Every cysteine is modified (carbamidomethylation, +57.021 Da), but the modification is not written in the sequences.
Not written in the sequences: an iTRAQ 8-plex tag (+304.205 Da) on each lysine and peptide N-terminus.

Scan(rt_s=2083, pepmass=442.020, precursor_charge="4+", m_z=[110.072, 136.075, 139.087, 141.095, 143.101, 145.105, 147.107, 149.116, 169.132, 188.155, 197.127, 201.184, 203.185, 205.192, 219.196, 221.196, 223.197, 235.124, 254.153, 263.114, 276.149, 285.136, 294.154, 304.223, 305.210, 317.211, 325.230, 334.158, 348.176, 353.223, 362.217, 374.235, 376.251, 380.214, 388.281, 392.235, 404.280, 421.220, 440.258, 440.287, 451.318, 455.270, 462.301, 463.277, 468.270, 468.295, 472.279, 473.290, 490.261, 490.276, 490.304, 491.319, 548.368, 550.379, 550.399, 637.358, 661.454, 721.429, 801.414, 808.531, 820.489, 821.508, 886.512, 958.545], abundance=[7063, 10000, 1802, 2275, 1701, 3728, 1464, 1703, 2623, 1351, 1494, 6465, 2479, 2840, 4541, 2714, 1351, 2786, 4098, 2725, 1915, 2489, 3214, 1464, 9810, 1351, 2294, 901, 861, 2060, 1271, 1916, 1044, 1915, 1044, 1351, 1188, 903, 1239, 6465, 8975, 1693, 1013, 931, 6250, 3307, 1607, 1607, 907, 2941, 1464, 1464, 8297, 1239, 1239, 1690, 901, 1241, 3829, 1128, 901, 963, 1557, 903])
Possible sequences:
#1 YPVGVHFLPK	firm
Calculated mass: 1764.0548 Da
Intensity explained: 41%
Backbone bonds with an ion: 7 of 9
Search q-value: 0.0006
Residues the ladder does not order: P2-G4
Peak annotations:
110.072,imm H
136.075,imm Y
294.154,internal-GVH
305.210,intact tag
440.287,a1
451.318,y1
468.270,b1
473.290,y5++
490.276,internal-PVGVH
548.368,y2
661.454,y3
721.429,b4
808.531,y4
820.489,b5

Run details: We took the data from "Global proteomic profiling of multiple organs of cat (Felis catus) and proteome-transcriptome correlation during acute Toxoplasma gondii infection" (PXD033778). This one is from Felis catus. The sample: time: 7 days post-infection. Enzyme used for proteolysis: trypsin. The instrument in this experiment was TripleTOF 5600.